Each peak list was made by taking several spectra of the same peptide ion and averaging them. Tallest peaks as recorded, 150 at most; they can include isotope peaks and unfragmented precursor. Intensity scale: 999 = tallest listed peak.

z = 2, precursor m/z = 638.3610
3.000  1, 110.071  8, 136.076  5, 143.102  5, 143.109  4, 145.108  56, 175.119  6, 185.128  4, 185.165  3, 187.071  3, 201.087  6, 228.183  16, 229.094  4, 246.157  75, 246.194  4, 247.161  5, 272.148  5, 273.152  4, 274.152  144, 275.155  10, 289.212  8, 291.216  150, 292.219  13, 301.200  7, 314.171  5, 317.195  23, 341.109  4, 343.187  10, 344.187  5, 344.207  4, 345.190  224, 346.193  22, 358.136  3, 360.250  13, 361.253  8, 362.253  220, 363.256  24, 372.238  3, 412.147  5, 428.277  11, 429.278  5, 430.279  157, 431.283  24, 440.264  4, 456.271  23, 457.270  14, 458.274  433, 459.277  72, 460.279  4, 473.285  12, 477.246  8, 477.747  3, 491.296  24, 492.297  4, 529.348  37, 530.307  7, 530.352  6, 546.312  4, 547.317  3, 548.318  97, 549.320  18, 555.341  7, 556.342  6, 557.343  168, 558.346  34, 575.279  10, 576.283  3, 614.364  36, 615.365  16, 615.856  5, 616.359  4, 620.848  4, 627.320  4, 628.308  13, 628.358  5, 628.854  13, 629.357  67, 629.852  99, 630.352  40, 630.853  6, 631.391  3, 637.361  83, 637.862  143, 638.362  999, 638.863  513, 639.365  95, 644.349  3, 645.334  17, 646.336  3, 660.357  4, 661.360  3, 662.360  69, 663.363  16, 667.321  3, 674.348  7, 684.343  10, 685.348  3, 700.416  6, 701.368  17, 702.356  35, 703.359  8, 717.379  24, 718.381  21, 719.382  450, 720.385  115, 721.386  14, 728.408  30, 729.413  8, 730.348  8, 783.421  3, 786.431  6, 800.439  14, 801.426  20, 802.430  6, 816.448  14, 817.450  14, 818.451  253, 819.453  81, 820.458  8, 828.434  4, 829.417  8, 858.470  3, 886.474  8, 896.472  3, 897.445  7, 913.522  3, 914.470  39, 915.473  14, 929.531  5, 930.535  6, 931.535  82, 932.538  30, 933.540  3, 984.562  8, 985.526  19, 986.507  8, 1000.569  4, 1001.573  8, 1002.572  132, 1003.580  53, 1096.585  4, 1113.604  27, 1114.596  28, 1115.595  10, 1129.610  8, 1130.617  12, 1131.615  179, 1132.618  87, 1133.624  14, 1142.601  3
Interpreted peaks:
291.216: y(1)
362.253: y(2)
491.296: y(3)
548.318: y(4)
662.360: y(5)
719.382: y(6)
818.451: y(7)
931.535: y(8)
1002.572: y(9)
274.152: b(1)
345.190: b(2)
458.274: b(3)
557.343: b(4)
614.364: b(5)
728.408: b(6)
914.470: b(8)
473.285: y(3)-H2O
530.307: y(4)-H2O
644.349: y(5)-H2O
645.334: y(5)-NH3
701.368: y(6)-H2O
702.356: y(6)-NH3
800.439: y(7)-H2O
801.426: y(7)-NH3
913.522: y(8)-H2O
984.562: y(9)-H2O
440.264: b(3)-H2O
897.445: b(8)-NH3
246.157: a(1)
317.195: a(2)
430.279: a(3)
529.348: a(4)
700.416: a(6)
886.474: a(8)
629.357: parent-H2O++
629.852: parent-NH3++
638.362: parent++
185.128: int. AL
187.071: int. GE
201.087: int. EA
229.094: int. GNG
358.136: int. GNGE
145.108: intact tag
247.161: a(1) isotope
275.155: b(1) isotope
292.219: y(1) isotope
346.193: b(2) isotope
363.256: y(2) isotope
431.283: a(3) isotope
459.277: b(3) isotope
460.279: b(3) 2nd isotope
492.297: y(3) isotope
530.352: a(4) isotope
549.320: y(4) isotope
558.346: b(4) isotope
615.365: b(5) isotope
616.359: b(5) 2nd isotope
630.352: parent-NH3++ isotope
630.853: parent-NH3++ 2nd isotope
638.863: parent++ isotope
639.365: parent++ 2nd isotope
646.336: y(5)-NH3 isotope
663.363: y(5) isotope
703.359: y(6)-NH3 isotope
720.385: y(6) isotope
721.386: y(6) 2nd isotope
729.413: b(6) isotope
802.430: y(7)-NH3 isotope
819.453: y(7) isotope
820.458: y(7) 2nd isotope
915.473: b(8) isotope
932.538: y(8) isotope
933.540: y(8) 2nd isotope
1003.580: y(9) isotope
Best hit: (itraq4)-EALVGNGEAK(itraq4)
Certainty: confident, 99%
Not ruled out: none
Calculated mass: 1274.7074 Da | Stretches of unproven order: none

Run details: Sample organism: Plasmodium falciparum. The spectra were recorded with HCD fragmentation.